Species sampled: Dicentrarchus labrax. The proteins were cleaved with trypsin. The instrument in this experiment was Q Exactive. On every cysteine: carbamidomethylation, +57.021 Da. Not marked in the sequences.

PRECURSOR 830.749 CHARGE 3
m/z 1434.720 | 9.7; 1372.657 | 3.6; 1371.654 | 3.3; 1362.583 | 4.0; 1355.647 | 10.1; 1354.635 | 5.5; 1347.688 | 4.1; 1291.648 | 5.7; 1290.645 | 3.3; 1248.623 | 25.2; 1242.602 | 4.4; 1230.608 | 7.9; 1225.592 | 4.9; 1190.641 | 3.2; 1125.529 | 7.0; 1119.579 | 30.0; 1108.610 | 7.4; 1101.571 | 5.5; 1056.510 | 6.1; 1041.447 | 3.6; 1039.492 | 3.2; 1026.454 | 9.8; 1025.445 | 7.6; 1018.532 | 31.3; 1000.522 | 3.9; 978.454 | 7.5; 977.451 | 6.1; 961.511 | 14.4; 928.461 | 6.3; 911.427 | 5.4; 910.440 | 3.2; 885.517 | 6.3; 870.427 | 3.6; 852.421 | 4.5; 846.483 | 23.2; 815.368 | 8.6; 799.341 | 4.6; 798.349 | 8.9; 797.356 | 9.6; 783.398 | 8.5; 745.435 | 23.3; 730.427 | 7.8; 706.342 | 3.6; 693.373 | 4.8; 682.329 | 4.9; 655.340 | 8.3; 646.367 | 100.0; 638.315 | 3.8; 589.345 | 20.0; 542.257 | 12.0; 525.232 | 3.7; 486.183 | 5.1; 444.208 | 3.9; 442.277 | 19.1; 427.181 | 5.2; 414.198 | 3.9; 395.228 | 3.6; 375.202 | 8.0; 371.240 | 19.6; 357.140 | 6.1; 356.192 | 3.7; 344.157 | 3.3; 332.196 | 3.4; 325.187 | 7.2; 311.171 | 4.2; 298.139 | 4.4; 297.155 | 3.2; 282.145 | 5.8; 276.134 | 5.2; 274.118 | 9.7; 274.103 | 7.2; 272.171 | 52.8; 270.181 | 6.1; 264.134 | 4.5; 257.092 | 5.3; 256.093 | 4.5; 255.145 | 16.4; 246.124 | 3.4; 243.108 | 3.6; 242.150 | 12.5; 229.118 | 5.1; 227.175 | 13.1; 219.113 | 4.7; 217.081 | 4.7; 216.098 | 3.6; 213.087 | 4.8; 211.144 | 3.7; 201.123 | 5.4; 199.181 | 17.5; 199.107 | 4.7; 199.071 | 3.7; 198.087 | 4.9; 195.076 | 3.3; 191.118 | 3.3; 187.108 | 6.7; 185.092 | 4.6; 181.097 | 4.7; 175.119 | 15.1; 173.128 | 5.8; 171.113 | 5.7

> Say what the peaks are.
y1 +R at 175.119, y2 +P at 272.171, y3 +V at 371.240, y4 +A at 442.277, y5 +F at 589.345, y6 +G at 646.367, y7 +V at 745.435, y8 +T at 846.483, y9 +D at 961.511, y10 +G at 1018.532, y11 +T at 1119.579, y12 +E at 1248.623, y13 +V at 1347.688, y14 +S at 1434.720, b2 +WS at 274.118, b7 at 815.368, b9 +IQ at 1056.510, b11 +SV at 1242.602, b12 +E at 1371.654, y2-NH3 at 255.145, y10-H2O at 1000.522, y11-H2O at 1101.571, y12-H2O at 1230.608, b7-H2O at 797.356, b8-H2O at 910.440, b8-NH3 at 911.427, b9-NH3 at 1039.492, b10-H2O at 1125.529, b11-NH3 at 1225.592, b12-NH3 at 1354.635, a2 at 246.124, int AV at 171.113, int TV-CO at 173.128, int PT-H2O at 181.097, int SP at 185.092, int SV at 187.108, int FA-CO at 191.118, int TN-H2O at 198.087, int DT-H2O at 199.071, int PT at 199.107, int TV at 201.123, int TN at 216.098, int DT at 217.081, int FA at 219.113, int VE at 229.118, int QI at 242.150, int NQ at 243.108, int TGD-H2O at 256.093, int TGD at 274.103, int GFA at 276.134, int TNQ at 344.157, int NQI at 356.192, int VGFA at 375.202, int PTTN at 414.198, int QSVE at 444.208, int PTTNQ at 542.257, int PTTNQI at 655.340, b12 M+1 at 1372.657

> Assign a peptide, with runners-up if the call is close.
WSPTTNQIQSVETGDTVGFAVPR - 0.99

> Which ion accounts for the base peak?
m/z 646.367 is labelled y6, which refers to the last 6 residues (GFAVPR), charge 1+.

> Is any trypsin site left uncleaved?
There are none.

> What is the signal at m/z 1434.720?
The peak at m/z 1434.720 is assigned to y14, which represents the last 14 residues (SVETGDTVGFAVPR), charge 1+.